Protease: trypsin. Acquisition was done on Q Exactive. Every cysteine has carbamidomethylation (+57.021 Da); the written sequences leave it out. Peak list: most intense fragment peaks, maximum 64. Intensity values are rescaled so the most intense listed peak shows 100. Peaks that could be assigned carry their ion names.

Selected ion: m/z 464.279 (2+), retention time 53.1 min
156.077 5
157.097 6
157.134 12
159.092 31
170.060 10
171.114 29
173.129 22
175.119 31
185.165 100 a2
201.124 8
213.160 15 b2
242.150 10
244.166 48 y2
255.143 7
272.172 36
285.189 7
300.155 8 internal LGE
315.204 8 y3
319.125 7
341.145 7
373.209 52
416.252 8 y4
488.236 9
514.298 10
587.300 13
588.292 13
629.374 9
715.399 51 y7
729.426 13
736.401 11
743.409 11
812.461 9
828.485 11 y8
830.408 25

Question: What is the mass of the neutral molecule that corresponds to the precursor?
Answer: 926.543 Da; that is (m/z − 1.00728) times 2.

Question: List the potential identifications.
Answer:
1. VLGELTAPK (probable)
2. VLGEITAPK (outside chance)
I/L variants: identical fragment masses.
Likely interfering peptide: VGWVDPEK [z=2] - b2 157.097, y3 373.209, y4 488.236, y5 587.300, y7 830.408